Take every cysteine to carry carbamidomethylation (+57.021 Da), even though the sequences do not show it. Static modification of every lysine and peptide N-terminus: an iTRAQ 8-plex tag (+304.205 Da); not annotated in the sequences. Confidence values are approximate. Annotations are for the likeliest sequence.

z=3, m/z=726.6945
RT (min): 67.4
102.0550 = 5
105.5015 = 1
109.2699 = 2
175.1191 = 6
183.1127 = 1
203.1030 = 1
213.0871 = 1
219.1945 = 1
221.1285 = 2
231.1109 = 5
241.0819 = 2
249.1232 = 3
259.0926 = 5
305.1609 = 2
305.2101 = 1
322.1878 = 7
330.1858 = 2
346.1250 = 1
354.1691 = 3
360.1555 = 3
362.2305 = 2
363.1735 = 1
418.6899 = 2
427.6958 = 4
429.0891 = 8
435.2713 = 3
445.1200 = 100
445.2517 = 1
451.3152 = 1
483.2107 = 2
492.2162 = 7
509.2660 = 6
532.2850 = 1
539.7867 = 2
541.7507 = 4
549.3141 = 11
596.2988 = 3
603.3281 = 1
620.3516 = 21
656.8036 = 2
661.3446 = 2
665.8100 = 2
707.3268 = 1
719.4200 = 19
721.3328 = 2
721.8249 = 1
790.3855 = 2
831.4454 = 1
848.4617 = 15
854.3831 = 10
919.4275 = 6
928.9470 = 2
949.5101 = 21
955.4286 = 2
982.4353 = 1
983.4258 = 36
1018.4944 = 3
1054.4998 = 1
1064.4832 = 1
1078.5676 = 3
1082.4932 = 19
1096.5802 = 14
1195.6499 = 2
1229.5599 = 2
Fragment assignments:
175.1191	y1 +R
322.1878	y2 +F
435.2713	y3 +L
549.3141	y4 +N
620.3516	y5 +A
719.4200	y6 +V
848.4617	y7 +E
949.5101	y8 +T
1096.5802	y9 +F
1195.6499	y10 +V
362.2305	b1 +G
509.2660	b2 +M[Oxidation]
596.2988	b3 +S
854.3831	b5 +EE
983.4258	b6 +E
1082.4932	b7 +V
1229.5599	b8 +F
305.1609	y2-NH3
532.2850	y4-NH3
603.3281	y5-NH3
831.4454	y7-NH3
1078.5676	y9-H2O
539.7867	y9-H2O++
661.3446	b4-CH4SO
707.3268	b4-H2O
790.3855	b5-CH4SO
919.4275	b6-CH4SO
1018.4944	b7-CH4SO
1064.4832	b7-H2O
955.4286	a6
1054.4998	a7
221.1285	internal FT-CO
231.1109	internal FT-H2O
241.0819	internal EE-H2O
249.1232	internal FT
259.0926	internal EE
346.1250	internal SEE
102.0550	imm. E
305.2101	intact tag
Candidate: GM[Oxidation]SEEEVFTEVANLFR, probability 99%
Modified residues: oxidation on M2 | Molecular formula: C88[13C]7H148N23[15N]O32S | Precursor mass error: -0.0 ppm | Cleavages seen: 14 of 15 | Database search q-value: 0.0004 | Precursor neutral mass: 2177.062 Da

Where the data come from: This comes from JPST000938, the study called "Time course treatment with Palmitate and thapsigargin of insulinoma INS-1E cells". The sample is from Rattus rattus. Recorded for this sample: material: INS-1E insulinoma cells; strain: INS-1E. Enzymatic digestion was performed using trypsin. Note that the data were acquired on LTQ Orbitrap Velos with HCD fragmentation.